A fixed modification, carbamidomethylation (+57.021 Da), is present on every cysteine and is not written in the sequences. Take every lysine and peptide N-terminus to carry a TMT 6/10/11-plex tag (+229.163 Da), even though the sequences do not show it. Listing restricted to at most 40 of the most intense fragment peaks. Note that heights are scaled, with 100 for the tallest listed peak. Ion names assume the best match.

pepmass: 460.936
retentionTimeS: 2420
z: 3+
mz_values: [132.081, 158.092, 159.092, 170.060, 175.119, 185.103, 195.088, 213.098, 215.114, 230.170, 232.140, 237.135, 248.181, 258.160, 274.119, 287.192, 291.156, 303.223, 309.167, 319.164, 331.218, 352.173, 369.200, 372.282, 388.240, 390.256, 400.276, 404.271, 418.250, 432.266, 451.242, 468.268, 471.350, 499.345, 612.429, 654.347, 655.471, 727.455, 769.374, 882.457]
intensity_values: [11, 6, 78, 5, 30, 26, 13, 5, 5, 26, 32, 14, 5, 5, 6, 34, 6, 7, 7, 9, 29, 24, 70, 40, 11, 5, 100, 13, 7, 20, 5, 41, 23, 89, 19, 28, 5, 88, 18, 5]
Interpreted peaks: 175.12 (y1 +R), 232.14 (y2 +G), 369.20 (y3 +H), 185.10 (y3^2), 468.27 (y4 +V), 654.35 (y5 +W), 769.37 (y6 +D), 882.46 (y7 +L), 287.19 (b1 +G), 400.28 (b2 +L), 499.35 (b3 +V), 612.43 (b4 +L), 727.46 (b5 +D), 158.09 (y1-17), 215.11 (y2-17), 352.17 (y3-17), 451.24 (y4-17), 319.16 (y5-17^2), 372.28 (a2), 471.35 (a3), 195.09 (internal-HG), 237.14 (internal-VH), 159.09 (Imm-W), 230.17 (intact tag)
Candidates, best first:
1. GLVLDWVHGR [99%]
Formula: C61[13C]4H102N17[15N]O15
Calculated monoisotopic mass: 1379.7877 Da
Intensity explained: 85%
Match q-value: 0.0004
Source protein: WD repeat-containing protein 81 (Wdr81, D4A929)
Taxon: Rattus norvegicus
Stretches of unproven order: none

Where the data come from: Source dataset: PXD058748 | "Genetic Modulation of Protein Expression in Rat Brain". Sample organism: Rattus norvegicus. Conditions of this sample: material: whole brain. Proteolysis: trypsin. Note that the data were acquired on Orbitrap Fusion with HCD fragmentation.